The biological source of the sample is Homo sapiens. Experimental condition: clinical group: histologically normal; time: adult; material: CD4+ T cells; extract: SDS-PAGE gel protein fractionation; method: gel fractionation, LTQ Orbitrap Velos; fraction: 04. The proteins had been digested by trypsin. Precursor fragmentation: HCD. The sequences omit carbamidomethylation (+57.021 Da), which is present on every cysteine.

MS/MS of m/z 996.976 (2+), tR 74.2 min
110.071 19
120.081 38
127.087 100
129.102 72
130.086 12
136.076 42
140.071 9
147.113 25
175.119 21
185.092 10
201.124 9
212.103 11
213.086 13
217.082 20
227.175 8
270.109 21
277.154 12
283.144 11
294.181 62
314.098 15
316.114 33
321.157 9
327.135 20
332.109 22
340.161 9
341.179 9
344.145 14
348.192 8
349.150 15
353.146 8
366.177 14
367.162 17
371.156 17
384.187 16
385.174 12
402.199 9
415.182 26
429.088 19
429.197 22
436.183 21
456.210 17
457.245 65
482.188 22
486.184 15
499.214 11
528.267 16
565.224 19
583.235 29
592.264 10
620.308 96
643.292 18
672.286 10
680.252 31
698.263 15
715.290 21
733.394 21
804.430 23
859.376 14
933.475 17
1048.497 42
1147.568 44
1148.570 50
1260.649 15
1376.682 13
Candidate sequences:
1) (carb)-ETKDTDIVDEAIYYFK (0.95)
2) ETK(carb)DTDIVDEAIYYFK (0.05)
Localization is not certain.
From protein: Actin-related protein 2/3 complex subunit 3 (ARPC3, O15145)
Protein's organism: Homo sapiens
Measured neutral mass: 1991.937 Da
Ion assignments under the best match:
ion	m/z
y1	147.113
y2	294.181
y3	457.245
y4	620.308
y5	733.394
y6	804.430
y7	933.475
y8	1048.497
y9	1147.568
y10	1260.649
b3	402.199
y1-H2O	129.102
y1-NH3	130.086
y2-NH3	277.154
b3-H2O	384.187
b3-NH3	385.174
b4-H2O	499.214
b6-H2O	715.290
internal DTD-H2O	314.098
internal DEA	316.114
internal DTD	332.109
internal VDE	344.145
internal AIY	348.192
internal VDEA	415.182
internal DEAI	429.197
immonium F	120.081
immonium Y	136.076
y9 iso1	1148.570